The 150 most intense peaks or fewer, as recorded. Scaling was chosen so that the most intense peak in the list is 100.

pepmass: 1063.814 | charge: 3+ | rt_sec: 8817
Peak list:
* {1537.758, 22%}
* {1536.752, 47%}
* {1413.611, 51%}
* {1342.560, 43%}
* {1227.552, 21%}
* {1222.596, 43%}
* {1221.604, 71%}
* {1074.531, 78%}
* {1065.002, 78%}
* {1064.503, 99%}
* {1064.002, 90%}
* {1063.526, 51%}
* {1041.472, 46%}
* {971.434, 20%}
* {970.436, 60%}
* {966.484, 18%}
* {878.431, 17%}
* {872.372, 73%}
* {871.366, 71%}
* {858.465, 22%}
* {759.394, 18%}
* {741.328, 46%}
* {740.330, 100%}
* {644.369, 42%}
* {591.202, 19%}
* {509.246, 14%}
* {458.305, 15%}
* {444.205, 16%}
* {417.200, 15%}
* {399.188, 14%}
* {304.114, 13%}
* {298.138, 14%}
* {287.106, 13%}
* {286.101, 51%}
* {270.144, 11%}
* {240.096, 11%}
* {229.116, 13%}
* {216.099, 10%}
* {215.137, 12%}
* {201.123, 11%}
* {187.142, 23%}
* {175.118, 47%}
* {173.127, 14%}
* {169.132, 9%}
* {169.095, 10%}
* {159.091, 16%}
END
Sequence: DSTIWWTSAAESIQSLADGEAVMGSSYNGR - 0.90
Calculated monoisotopic mass: 3188.4357 Da
Matched intensity: 49%
Backbone bonds with an ion: 11 of 29
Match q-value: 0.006
Neutral mass: 3188.420 Da
Peak assignments:
immonium W	159.091
internal SI-CO	173.127
y1	175.118
internal TI-CO	187.142
internal SI	201.123
internal TI	215.137
internal QS	216.099
b3-H2O	286.101
b3-H2O+i	287.106
b3	304.114
b4-H2O	399.188
b4	417.200
y4	509.246
y7	740.330
y7+i	741.328
y8	871.366
y8+i	872.372
y9	970.436
y9+i	971.434
y10	1041.472
y12	1227.552
y13	1342.560
y14	1413.611

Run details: Digestion was done with trypsin. The measurements were made on Q Exactive.